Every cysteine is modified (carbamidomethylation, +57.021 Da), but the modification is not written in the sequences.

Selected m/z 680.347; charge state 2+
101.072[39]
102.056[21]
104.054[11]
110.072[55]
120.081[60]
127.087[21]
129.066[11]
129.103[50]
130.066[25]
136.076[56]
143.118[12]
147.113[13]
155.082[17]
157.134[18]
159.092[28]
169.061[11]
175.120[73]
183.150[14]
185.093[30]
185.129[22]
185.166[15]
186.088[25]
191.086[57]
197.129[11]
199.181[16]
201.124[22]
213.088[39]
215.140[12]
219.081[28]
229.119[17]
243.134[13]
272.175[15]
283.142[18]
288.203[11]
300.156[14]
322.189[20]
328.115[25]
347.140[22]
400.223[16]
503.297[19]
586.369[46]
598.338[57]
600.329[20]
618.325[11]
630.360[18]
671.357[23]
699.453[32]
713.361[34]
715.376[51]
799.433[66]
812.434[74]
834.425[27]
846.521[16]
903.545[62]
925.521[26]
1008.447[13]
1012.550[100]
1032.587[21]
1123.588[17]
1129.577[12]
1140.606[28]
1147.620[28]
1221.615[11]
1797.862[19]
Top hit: DPDEGFIGQLIR (confidence 99%)
Formula: C60H94N16O20
Calculated monoisotopic mass: 1358.6830 Da
Cleavages seen: 8 of 11
Protein: Cytochrome P450 165B3 (SRIMR7_06590, A0ABY3YVX7)
Residues: 209-220
Organism: Streptomyces rimosus
Measured neutral mass: 1358.679 Da
Order not fixed by the main ion series: D1-P2, G8-L10
Marked peaks:
175.120	y(1)
903.545	y(8)
120.081	imm. F
586.369	y(5)
213.088	b(2)
101.072	imm. Q
699.453	y(6)
185.093	a(2)
1147.620	y(10)
328.115	b(3)
102.056	imm. E
1032.587	y(9)
846.521	y(7)
288.203	y(2)

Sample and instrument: Species sampled: Streptomyces rimosus subsp. rimosus. The protease here was trypsin. Data acquired on Q Exactive HF. The software merged each recognised isotope cluster into one peak at charge 1.